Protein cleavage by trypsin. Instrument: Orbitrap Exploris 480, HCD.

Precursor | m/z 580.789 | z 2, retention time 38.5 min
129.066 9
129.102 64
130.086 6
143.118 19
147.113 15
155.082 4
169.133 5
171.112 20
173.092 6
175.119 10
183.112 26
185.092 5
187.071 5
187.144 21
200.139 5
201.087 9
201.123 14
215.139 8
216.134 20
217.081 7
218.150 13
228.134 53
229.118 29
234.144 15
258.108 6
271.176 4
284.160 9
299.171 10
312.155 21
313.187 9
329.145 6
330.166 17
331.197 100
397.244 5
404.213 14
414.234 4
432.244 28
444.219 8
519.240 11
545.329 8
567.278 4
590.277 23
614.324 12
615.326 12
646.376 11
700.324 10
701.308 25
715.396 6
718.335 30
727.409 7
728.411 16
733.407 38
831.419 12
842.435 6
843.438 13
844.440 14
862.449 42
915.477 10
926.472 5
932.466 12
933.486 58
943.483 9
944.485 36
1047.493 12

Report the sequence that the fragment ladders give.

With a charge of 2+, the precursor at m/z 580.789 amounts to 1159.563 Da as a neutral molecule.

y series, reading in from the C-terminus, initial value water plus a proton (19.018):
y1 147.113: +128.095 = K
y2 218.150: +71.037 = A
y 404.213: +186.063 = a gap that fits W, or A + D, or E + G (order open)
y 519.240: +115.027 = D
y 590.277: +71.037 = A
y 718.335: +128.058 = Q
y 831.419: +113.084 = L/I
y 932.466: +101.047 = T
y 1047.493: +115.027 = D
Interval from the last y ion to the full peptide (MH+): 113.08 = L/I

Stepping through the b ions from the N-terminus, beginning from a proton (1.007):
b2 229.118: +228.111 = a gap that fits D + L/I, or E + V, or M + P (order open)
b3 330.166: +101.048 = T

These singly charged ions give only part of the sequence: LDTLQAD[186.063 Da]AK. Each L may be isoleucine.

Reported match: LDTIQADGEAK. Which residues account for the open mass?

GE weighs 186.064, for the gap of 186.063.
Calculated mass 1159.572 Da; observed 1159.563 Da.

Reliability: 90%
Ions assigned: {"129.10": "y1-H2O", "130.09": "y1-NH3", "147.11": "y1", "200.14": "y2-H2O", "201.12": "a2", "218.15": "y2", "229.12": "b2", "258.11": "GEA internal", "312.16": "b3-H2O", "313.19": "IQA internal", "330.17": "b3", "404.21": "y4", "414.23": "TIQA internal", "519.24": "y5", "590.28": "y6", "700.32": "y7-H2O", "701.31": "y7-NH3", "718.34": "y7", "831.42": "y8", "932.47": "y9", "1047.49": "y10"}
Another precursor seems to contribute: GAVAESTLTPSK, 2+, precursor 580.81. Ions: b2 129.07, b3 228.13, y2 234.14, b4 299.17, y3 331.20, y4 432.24, y5 545.33, y6 646.38, y7 733.41, y8 862.45, y9 933.49